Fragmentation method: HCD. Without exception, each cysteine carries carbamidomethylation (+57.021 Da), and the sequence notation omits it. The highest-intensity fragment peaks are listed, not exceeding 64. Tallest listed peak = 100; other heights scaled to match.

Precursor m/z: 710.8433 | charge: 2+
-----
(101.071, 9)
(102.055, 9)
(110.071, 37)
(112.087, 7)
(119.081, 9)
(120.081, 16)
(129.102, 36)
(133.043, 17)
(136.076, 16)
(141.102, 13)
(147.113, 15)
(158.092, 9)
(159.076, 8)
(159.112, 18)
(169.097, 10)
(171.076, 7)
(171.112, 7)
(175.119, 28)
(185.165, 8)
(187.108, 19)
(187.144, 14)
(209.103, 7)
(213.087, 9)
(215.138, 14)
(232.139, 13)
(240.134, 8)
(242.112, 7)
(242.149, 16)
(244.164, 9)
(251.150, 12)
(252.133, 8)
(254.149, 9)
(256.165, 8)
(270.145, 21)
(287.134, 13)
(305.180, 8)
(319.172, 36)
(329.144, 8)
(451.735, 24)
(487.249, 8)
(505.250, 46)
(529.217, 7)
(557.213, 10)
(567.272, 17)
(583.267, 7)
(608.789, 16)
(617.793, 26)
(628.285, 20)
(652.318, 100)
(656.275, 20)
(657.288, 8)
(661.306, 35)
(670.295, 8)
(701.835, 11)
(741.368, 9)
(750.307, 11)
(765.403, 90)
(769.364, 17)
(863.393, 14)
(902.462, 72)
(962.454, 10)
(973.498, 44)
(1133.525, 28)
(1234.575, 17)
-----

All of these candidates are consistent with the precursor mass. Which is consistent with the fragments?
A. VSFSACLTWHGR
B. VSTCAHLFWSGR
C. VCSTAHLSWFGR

B, that is, VSTCAHLFWSGR.

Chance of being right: 0.99
Peaks accounted for: 652.32 y5, 765.40 y6, 902.46 y7, 505.25 y4, 973.50 y8, 110.07 imm(H), 319.17 y3, 661.31 y11 2+, 1133.53 y9, 175.12 y1, 617.79 y10 2+, 451.74 y7 2+, 270.15 b3-H2O, 656.28 b6, 628.29 a6, 187.11 b2, 159.11 a2, 133.04 imm(C(cam)), 1234.58 y10, 769.36 b7, 567.27 y9 2+, 120.08 imm(F), 608.79 y10-H2O 2+, 232.14 y2, 251.15 internal HL, 701.84 parent-H2O 2+, 169.10 b2-H2O, 741.37 a7, 158.09 y1-NH3, 487.25 y8 2+, 209.10 internal AH, 112.09 imm(R-NH3)